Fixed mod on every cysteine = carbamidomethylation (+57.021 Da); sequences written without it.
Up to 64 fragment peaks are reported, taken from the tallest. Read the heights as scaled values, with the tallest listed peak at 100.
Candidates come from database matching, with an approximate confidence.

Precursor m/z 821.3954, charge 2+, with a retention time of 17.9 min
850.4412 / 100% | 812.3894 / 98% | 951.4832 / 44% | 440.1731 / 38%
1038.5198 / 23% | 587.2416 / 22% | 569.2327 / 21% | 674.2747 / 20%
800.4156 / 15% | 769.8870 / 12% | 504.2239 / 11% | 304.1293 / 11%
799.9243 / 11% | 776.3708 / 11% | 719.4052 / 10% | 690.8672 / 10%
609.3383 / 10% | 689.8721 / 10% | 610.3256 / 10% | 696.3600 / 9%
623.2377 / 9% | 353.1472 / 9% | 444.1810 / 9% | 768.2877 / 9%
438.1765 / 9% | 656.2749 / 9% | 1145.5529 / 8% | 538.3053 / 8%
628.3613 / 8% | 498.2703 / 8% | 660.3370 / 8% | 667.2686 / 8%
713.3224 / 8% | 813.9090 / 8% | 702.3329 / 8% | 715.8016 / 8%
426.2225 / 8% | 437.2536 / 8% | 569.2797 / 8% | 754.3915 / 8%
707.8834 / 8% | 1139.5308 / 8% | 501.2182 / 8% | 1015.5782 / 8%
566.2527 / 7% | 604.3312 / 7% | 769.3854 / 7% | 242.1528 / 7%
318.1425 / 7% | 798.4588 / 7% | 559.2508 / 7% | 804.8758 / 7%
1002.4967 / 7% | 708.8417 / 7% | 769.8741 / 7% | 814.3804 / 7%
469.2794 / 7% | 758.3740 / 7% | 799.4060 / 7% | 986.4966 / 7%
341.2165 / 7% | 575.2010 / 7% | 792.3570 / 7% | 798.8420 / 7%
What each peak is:
| m/z | ion |
|---|---|
| 353.1472 | b4-17 |
| 437.2536 | y3 |
| 440.1731 | b5-17 |
| 538.3053 | y4 |
| 587.2416 | b6-17 |
| 609.3383 | y5 |
| 674.2747 | b7-17 |
| 696.3600 | y6 |
| 708.8417 | y14^2+ |
| 792.3570 | b8 |
| 812.3894 | precursor-18^2+ |
| 850.4412 | y8 |
| 951.4832 | y9 |
| 1038.5198 | y10 |
Candidate peptides:
* QPSGSFSTPGSATYVR (secure)
PTMs: none
Molecular formula: C71H108N20O25
Mass error: -1.9 ppm
Cleavages seen: 8 of 15
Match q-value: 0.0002
Source protein: Signal-induced proliferation-associated 1-like protein 3 (SIPA1L3, O60292)
Taxon: Homo sapiens

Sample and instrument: Taxon: Homo sapiens. Recorded for this sample: strain: NCI-H295R; treatment: control IgG pull-down; extract: immunoprecipitation. Enzymatic digestion was performed using trypsin. Mass spectrometer used: Bruker Daltonics timsTOF series.